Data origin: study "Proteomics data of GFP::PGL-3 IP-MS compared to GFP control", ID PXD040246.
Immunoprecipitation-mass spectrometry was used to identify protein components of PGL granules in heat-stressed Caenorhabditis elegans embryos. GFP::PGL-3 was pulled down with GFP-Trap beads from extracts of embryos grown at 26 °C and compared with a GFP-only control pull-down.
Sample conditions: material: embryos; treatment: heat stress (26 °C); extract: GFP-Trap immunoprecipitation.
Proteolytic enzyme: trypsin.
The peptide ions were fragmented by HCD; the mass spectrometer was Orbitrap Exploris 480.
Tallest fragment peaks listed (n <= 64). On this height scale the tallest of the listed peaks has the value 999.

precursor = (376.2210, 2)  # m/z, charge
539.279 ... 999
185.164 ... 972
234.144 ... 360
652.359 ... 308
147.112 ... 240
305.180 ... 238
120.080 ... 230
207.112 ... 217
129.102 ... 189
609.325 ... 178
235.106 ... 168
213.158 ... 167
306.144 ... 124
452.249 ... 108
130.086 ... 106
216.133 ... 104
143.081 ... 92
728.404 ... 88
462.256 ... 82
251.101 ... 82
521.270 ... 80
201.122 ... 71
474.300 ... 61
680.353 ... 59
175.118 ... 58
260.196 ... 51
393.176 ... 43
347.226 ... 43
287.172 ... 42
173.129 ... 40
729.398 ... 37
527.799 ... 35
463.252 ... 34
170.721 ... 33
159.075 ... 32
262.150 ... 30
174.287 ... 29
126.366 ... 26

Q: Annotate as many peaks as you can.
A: 147.112 y1 +K; 234.144 y2 +S; 305.180 y3 +A; 452.249 y4 +F; 539.279 y5 +S; 652.359 y6 +I; 213.158 b2 +VI; 129.102 y1-H2O; 130.086 y1-NH3; 216.133 y2-H2O; 287.172 y3-H2O; 521.270 y5-H2O; 185.164 a2; 159.075 internal AS; 173.129 internal IS-CO; 201.122 internal IS; 207.112 internal SF-CO; 235.106 internal SF; 306.144 internal SFA; 393.176 internal SFAS; 120.080 immonium F

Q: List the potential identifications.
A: VISFASK
Confidence in the match: 99%

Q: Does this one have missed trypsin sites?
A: There are none.

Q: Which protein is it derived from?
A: Conserved oligomeric Golgi complex subunit 3 (cogc-3, Q6AW08), residues 764 to 770.